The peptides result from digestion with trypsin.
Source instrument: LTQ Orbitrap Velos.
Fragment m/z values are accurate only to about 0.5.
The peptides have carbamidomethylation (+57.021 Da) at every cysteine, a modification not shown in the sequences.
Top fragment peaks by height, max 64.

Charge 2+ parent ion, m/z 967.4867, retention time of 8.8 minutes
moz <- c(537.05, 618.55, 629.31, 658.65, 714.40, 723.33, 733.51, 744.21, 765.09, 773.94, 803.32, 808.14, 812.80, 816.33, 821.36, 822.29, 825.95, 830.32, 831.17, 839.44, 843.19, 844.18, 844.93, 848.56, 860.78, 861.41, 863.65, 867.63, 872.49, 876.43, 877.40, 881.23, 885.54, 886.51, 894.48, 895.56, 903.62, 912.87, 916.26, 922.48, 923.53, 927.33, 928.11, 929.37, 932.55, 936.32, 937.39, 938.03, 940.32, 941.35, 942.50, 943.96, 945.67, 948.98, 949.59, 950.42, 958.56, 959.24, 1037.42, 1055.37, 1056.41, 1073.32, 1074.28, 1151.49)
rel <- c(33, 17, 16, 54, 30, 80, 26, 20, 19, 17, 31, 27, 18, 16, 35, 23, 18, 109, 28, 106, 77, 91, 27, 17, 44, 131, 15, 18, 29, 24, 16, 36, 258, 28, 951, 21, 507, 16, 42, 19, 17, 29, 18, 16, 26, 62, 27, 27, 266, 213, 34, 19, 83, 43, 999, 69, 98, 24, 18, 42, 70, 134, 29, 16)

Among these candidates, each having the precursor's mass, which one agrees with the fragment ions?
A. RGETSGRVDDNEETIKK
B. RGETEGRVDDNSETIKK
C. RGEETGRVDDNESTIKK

Answer: A
Matched b and y ion counts: 13 for A, 8 for B and 6 for C.

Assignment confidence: very strong, 99%
Peak annotations: 830.32 b15^2, 861.41 y7, 894.48 b16^2, 940.32 b9-H2O, 1055.37 b10-H2O, 1056.41 b10-NH3, 1073.32 b10, 1074.28 b10+i